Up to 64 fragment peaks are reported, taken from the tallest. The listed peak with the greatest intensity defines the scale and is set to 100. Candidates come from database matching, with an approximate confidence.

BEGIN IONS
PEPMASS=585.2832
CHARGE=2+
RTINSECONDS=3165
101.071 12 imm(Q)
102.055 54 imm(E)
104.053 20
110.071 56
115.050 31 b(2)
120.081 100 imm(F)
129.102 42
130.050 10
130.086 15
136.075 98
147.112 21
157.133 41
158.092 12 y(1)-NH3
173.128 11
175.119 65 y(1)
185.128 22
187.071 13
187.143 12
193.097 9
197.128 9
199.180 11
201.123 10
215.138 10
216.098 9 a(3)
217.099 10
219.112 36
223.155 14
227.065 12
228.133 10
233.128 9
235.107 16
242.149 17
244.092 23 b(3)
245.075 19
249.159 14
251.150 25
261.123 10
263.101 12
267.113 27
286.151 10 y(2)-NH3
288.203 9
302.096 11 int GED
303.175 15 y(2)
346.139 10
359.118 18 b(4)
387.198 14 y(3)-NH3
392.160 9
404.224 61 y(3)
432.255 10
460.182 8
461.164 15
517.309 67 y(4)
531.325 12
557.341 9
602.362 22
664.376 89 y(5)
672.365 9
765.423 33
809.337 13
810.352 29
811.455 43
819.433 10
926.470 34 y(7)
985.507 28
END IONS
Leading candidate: GGEDFFITQR 99%
Elemental formula: C52H76N14O17; Calculated monoisotopic mass: 1168.5513 Da; Precursor error: +0.5 ppm; Intensity explained: 41%; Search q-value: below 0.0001; Observed mass: 1168.552 Da; Order taken from the database: none

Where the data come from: The sample was prepared from Drosophila melanogaster. Protein cleavage by trypsin. Instrument used: Q Exactive. Fragmentation used: HCD.